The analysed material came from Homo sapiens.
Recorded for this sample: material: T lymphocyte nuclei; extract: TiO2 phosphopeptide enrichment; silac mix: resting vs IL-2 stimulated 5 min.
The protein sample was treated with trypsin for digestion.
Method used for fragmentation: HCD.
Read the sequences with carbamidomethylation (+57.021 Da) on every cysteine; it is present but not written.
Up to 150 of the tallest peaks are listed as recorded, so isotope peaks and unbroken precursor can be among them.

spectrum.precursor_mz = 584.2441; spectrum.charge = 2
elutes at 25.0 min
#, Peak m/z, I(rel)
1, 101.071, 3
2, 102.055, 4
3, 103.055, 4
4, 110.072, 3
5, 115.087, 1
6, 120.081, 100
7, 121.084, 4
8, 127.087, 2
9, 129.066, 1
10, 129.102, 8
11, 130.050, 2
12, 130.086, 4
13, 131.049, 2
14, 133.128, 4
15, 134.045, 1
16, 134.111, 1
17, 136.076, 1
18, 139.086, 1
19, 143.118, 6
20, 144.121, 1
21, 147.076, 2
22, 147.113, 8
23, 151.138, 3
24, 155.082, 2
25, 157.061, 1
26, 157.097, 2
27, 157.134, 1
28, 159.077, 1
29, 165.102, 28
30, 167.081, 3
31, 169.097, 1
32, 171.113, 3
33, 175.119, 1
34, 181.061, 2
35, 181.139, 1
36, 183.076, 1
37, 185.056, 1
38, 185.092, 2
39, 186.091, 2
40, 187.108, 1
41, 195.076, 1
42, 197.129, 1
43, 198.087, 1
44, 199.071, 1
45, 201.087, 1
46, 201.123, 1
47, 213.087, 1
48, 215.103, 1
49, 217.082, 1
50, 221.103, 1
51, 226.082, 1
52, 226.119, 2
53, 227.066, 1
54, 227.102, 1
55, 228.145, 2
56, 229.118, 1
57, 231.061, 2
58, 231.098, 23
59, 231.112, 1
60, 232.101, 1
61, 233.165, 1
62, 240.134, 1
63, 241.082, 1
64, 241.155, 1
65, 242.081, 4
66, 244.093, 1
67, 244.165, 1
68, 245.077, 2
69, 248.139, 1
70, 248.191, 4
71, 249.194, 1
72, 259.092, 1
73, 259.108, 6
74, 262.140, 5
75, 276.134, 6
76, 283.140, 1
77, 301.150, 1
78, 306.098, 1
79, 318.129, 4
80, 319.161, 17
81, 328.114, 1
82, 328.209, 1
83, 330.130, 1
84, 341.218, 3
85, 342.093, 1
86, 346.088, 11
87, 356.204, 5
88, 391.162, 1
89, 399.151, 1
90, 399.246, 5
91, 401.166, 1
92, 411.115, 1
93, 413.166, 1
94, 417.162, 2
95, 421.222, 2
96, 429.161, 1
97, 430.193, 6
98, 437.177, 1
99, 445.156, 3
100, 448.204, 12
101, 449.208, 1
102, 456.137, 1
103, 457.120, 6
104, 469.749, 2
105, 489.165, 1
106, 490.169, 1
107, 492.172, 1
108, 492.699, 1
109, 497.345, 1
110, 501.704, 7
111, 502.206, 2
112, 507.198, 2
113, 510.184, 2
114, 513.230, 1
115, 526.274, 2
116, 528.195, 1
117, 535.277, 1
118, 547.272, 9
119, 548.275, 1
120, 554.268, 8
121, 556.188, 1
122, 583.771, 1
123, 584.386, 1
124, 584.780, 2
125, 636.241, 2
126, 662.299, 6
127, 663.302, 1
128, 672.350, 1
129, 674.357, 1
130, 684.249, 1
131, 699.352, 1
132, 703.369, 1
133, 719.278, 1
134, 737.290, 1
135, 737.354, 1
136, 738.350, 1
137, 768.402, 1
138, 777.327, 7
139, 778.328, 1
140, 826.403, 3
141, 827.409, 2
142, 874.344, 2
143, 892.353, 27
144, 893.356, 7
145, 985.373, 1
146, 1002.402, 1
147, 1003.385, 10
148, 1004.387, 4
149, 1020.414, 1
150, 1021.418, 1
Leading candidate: FQDDN[+0.9840]VEGDK [99%]
Mods: deamidation on N5; Calculated mass: 1166.4728 Da; Explained intensity: 59%; Species: Homo sapiens; Neutral mass: 1166.474 Da; Order taken from the database: none
Fragment annotation: 101.071 imm Q, 102.055 imm E, 120.081 imm F, 121.084 imm F iso1, 129.102 y1-18, 130.086 y1-17, 147.113 y1, 187.108 N[+0.9840]V-28 internal, 201.123 VE-28 internal, 215.103 N[+0.9840]V internal, 229.118 VE internal, 231.061 DD internal, 244.093 QD internal, 248.139 a2, 259.108 b2-17, 262.140 y2, 276.134 b2, 301.150 y3-18, 319.161 y3, 330.130 DN[+0.9840]V internal, 346.088 DDN[+0.9840] internal, 391.162 b3, 401.166 N[+0.9840]VEG internal, 430.193 y4-18, 445.156 DDN[+0.9840]V internal, 448.204 y4, 449.208 y4 iso1, 489.165 b4-17, 501.704 y9-18^2, 502.206 y9-18^2 iso1, 547.272 y5, 548.275 y5 iso1, 662.299 y6, 663.302 y6 iso1, 777.327 y7, 778.328 y7 iso1, 874.344 y8-18, 892.353 y8, 893.356 y8 iso1, 1002.402 y9-18, 1003.385 y9-17, 1004.387 y9-17 iso1, 1020.414 y9, 1021.418 y9 iso1